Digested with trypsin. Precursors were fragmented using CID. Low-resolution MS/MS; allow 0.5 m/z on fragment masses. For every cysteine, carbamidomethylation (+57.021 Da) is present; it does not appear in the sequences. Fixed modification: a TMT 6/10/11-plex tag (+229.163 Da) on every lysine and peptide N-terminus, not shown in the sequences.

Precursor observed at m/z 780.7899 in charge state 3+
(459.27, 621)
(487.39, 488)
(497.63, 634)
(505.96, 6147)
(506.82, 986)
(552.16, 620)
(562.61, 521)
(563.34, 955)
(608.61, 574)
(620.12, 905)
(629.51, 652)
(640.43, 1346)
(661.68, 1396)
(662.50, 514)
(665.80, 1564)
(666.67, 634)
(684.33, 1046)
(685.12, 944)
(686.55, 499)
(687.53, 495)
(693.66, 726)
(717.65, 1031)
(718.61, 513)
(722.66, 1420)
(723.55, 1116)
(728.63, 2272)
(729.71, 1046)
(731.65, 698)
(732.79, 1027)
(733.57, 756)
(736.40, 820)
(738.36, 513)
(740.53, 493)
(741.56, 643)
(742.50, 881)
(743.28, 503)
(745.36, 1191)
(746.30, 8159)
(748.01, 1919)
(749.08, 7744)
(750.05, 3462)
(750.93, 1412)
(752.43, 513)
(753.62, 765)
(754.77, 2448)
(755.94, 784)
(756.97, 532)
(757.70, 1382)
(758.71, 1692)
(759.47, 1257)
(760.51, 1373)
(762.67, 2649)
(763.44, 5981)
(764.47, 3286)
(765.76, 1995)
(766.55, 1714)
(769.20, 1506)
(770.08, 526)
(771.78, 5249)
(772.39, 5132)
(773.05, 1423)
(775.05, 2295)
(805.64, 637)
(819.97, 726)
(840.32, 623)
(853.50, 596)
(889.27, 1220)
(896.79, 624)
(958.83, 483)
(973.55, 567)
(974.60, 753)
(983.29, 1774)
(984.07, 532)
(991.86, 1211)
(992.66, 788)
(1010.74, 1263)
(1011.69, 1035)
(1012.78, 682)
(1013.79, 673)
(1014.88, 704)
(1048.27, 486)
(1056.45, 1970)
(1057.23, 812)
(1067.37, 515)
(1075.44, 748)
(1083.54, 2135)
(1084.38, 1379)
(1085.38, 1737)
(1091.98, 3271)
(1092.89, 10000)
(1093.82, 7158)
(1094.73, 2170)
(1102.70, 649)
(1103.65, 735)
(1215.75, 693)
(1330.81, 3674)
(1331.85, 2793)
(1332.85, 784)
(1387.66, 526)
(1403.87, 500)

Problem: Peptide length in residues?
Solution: 11 amino acid residues.

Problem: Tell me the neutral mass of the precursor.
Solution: That works out to 2339.348 Da: (m/z − 1.00728) × 3.

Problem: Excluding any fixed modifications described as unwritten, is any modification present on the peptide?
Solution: No reportable modification.

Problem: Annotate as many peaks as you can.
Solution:
| m/z | ion |
|---|---|
| 896.79 | y3 +YKK |
| 1010.74 | y4 +N |
| 505.96 | y4^2+ |
| 563.34 | y5^2+ +D |
| 620.12 | y6^2+ +I |
| 684.33 | y7^2+ +E |
| 749.08 | y8^2+ +E |
| 991.86 | y10^2+ +KQ |
| 661.68 | y10^3+ |
| 973.55 | b4 |
| 1102.70 | b5 +E |
| 1215.75 | b6 +I |
| 1330.81 | b7 +D |
| 665.80 | b7^2+ |
| 983.29 | b10^2+ +NYK |
| 775.05 | precursor-H2O^3+ |
| 1011.69 | y4 M+1 |
| 1331.85 | b7 M+1 |

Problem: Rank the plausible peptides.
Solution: EKQEEIDNYKK
ID confidence: 99%

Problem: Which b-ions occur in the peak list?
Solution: b4, b5, b6, b7 and b10.

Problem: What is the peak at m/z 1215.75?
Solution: The signal at m/z 1215.75 corresponds to b6, namely the first 6 residues (EKQEEI), charge 1+.